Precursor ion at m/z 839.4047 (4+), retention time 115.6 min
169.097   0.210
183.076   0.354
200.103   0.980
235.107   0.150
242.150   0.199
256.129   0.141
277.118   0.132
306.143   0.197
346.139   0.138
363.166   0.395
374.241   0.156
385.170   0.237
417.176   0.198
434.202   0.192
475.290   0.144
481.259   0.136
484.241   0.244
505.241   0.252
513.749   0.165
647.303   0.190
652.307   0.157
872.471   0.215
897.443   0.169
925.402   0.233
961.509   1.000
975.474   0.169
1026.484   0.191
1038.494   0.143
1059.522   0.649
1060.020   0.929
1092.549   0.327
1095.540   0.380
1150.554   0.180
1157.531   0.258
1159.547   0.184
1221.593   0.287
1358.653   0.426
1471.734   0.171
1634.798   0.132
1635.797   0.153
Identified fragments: 169.097 is int AP, 183.076 is b2-NH3, 200.103 is b2, 235.107 is int YA, 242.150 is int LQ, 256.129 is int PAS, 277.118 is int FE, 306.143 is int YAA, 346.139 is b3-NH3, 363.166 is b3, 374.241 is y3, 385.170 is int PASE, 417.176 is b4-NH3, 434.202 is b4, 475.290 is y4, 481.259 is y9^2+, 484.241 is int PASEV, 505.241 is b5, 647.303 is int PASEVY, 652.307 is b6, 925.402 is b9, 961.509 is y9, 975.474 is y17^2+, 1038.494 is b10, 1059.522 is y19^2+, 1060.020 is y19^2+ iso1, 1092.549 is y10, 1150.554 is y21-NH3^2+, 1221.593 is y11, 1358.653 is y12, 1471.734 is y13, 1634.798 is y14, 1635.797 is y14 iso1
Best match: AQYAAFESGLQAPASEVYLHEMPGGQFTNLK (0.99)
Explained intensity: 86% | Bond coverage: 17 of 30 | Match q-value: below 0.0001 | Protein match: Pyruvate carboxylase (pyc, Q5LU87) | Protein's organism: Ruegeria pomeroyi | Measured neutral mass: 3353.590 Da

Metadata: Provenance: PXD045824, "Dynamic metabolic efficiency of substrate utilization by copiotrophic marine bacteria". Species listed for the study: Alteromonas macleodii and Ruegeria pomeroyi DSS-3. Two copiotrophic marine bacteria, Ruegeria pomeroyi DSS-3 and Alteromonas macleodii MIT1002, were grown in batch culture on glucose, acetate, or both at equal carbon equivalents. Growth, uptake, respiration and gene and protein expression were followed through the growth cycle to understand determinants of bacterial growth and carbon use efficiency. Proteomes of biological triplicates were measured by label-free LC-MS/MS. enzyme=trypsin. Source instrument: Orbitrap Fusion.